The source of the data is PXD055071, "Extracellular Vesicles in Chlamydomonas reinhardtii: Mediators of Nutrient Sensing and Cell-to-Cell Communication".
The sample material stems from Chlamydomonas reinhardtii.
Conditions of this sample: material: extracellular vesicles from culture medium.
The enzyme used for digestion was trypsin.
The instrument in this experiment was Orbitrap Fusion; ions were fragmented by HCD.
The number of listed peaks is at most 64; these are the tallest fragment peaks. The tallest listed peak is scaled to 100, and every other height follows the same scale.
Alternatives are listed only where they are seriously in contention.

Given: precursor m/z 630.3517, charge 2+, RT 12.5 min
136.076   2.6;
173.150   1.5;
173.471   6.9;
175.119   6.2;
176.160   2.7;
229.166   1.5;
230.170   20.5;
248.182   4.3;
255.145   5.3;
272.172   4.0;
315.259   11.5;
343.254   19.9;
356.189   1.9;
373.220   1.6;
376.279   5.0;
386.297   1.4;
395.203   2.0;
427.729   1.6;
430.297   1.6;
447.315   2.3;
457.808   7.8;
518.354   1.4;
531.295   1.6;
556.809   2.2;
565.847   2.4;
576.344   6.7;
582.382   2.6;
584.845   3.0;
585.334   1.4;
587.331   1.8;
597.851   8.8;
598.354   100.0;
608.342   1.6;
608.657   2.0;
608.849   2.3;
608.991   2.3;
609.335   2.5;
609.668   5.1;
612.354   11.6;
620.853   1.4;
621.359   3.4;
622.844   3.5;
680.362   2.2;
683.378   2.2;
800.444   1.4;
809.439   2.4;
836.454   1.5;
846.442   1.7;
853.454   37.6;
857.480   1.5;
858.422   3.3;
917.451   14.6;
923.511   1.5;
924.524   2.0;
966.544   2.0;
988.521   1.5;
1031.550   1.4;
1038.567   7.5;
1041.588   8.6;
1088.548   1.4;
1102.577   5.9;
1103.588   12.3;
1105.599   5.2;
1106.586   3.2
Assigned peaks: y(1) +R = 175.119, y(2) +P = 272.172, y(3) +T = 373.220, y(9) = 917.451, b(1) +[TMT6plex]-L = 343.254, b(4) +PAA = 582.382, y(2)-NH3 = 255.145, y(3)-NH3 = 356.189, y(9)-CH4SO = 853.454, a(1) = 315.259, parent-CH4SO^2 = 598.354, intact tag = 230.170
Assignment: [TMT6plex]-LPAAM[Oxidation]ASTPR - 0.99
Precursor error: -1.4 ppm
Bond coverage: 5 of 9
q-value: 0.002
Protein: Peptidase S8/S53 domain-containing protein (CHLRE_16g685250v5, A0A2K3CUS3)
Neutral mass: 1258.689 Da